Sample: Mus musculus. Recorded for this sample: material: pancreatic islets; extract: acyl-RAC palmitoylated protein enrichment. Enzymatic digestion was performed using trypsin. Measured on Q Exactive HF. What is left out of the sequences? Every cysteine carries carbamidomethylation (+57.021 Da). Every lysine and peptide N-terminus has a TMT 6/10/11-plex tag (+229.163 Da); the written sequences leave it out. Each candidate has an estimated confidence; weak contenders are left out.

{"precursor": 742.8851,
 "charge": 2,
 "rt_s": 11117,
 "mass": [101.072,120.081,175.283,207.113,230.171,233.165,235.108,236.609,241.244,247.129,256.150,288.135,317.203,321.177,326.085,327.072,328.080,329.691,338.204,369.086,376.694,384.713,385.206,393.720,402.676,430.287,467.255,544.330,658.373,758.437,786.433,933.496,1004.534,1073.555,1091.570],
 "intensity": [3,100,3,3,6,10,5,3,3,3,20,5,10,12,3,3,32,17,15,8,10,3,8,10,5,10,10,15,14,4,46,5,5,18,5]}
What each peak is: 101.07 [imm. Q], 120.08 [imm. F], 207.11 [internal SF-28], 230.17 [whole tag], 235.11 [internal SF], 247.13 [y2], 317.20 [b1], 430.29 [b2], 544.33 [b3], 658.37 [b4], 758.44 [a5], 786.43 [b5], 933.50 [b6], 1004.53 [b7], 1073.56 [b8-18], 1091.57 [b8]
First choice: SLNNQFASFID 99%
Chemical formula: C64[13C]4H102N15[15N]O21 | Precursor error: +3.1 ppm | Explained intensity: 59% | Backbone bonds with an ion: 9 of 10 | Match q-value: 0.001 | Stretches of unproven order: I10-D11